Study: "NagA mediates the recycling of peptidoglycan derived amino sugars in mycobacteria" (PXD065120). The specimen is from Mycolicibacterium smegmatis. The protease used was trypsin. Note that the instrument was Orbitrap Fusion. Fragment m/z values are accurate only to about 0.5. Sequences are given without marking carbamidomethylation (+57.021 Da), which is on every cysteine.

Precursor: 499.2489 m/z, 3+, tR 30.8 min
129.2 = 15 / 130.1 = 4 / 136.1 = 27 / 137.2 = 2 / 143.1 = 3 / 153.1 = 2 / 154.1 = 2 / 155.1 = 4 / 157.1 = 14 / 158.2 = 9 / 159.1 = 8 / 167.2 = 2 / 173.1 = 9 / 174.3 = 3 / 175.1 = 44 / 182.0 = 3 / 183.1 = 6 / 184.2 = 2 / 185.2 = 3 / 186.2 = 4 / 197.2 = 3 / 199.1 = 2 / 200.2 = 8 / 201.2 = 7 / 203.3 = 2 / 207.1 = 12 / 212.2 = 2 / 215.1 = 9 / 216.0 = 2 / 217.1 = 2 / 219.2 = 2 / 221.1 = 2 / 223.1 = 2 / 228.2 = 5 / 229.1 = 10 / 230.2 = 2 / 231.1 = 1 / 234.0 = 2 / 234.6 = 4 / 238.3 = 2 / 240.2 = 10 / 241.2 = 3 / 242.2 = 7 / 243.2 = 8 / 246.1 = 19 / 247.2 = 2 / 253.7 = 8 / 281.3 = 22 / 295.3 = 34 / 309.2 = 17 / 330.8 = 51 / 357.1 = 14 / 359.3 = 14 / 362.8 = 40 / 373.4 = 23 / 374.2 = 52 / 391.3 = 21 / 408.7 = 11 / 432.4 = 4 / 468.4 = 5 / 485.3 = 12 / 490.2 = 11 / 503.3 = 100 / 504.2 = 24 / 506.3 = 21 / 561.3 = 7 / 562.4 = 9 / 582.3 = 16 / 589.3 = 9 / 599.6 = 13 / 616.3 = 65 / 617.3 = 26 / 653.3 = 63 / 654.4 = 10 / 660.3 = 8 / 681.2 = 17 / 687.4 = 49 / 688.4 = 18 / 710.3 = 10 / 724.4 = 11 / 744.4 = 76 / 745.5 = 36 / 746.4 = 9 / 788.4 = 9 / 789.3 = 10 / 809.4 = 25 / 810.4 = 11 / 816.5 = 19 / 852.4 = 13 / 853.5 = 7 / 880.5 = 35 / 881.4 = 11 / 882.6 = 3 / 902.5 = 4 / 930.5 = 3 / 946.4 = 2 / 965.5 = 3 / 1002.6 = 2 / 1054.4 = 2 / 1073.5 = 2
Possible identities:
- AYRDM(ox)VGALEQAR (99%)
Modified residues: oxidation on M5; Molecular formula: C62H102N20O21S; Theoretical neutral mass: 1494.7249 Da; Explained intensity: 56%; Backbone bonds with an ion: 10 of 12; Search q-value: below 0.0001; From protein: aldehyde dehydrogenase (NAD(+)) (pcd, I7G4T8); Residues: 363-375; Species: Mycolicibacterium smegmatis; Residues whose order the peaks leave open: A1-R3
Identified fragments: 175.1 [y1] | 246.1 [y2] | 374.2 [y3] | 503.3 [y4] | 616.3 [y5] | 687.4 [y6] | 744.4 [y7] | 391.3 [b3] | 506.3 [b4] | 253.7 [b4²⁺] | 653.3 [b5] | 809.4 [b7] | 880.5 [b8] | 228.2 [y2-H2O] | 229.1 [y2-NH3] | 485.3 [y4-H2O] | 217.1 [b2-H2O] | 207.1 [a2] | 136.1 [immonium Y] | 504.2 [y4 M+1] | 617.3 [y5 M+1] | 654.4 [b5 M+1] | 688.4 [y6 M+1] | 745.5 [y7 M+1] | 810.4 [b7 M+1] | 881.4 [b8 M+1]